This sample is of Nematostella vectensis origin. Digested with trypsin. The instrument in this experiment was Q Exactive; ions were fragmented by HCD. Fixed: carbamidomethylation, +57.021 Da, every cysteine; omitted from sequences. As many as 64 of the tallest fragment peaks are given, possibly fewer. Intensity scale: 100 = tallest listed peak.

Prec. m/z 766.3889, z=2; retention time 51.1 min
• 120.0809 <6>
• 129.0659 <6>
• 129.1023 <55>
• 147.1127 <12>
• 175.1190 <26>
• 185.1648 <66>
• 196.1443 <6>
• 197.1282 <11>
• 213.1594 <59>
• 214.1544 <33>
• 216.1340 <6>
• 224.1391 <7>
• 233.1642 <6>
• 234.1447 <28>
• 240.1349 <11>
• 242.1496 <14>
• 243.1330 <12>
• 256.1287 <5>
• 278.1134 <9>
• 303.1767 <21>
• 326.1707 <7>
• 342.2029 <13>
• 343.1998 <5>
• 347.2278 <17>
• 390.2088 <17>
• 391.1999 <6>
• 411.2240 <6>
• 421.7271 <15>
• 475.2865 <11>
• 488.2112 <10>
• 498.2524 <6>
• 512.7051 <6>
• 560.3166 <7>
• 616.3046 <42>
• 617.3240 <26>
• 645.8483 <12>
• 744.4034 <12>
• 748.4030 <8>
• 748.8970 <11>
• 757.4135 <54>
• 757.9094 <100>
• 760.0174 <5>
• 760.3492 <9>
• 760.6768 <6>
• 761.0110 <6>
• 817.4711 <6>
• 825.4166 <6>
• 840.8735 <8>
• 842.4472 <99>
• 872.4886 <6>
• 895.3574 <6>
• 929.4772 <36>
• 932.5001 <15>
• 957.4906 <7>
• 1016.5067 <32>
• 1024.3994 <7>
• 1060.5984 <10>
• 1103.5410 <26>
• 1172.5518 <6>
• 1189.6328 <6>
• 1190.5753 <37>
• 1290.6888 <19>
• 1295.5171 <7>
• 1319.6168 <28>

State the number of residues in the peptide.
15 amino acid residues.

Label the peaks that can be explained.
175.1190 (y1); 185.1648 (a2); 213.1594 (b2); 243.1330 (LE internal); 303.1767 (y2); 342.2029 (b3); 390.2088 (y3); 411.2240 (b4-H2O); 421.7271 (y8++); 498.2524 (b5-H2O); 560.3166 (y5); 825.4166 (y8-NH3); 842.4472 (y8); 929.4772 (y9); 1016.5067 (y10); 1103.5410 (y11); 1190.5753 (y12); 1319.6168 (y13)

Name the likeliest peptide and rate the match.
VLESSSSPQGGLSQR (prob. 99%)

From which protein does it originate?
Dynactin subunit 2 (NEMVEDRAFT_v1g242304, A7S251), residues 161 to 175.

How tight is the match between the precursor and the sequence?
The calculated m/z is 766.3892, so the error is -0.4 ppm.

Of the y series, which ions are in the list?
y1, y2, y3, y5, y8, y9, y10, y11, y12 and y13.

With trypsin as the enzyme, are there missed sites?
No.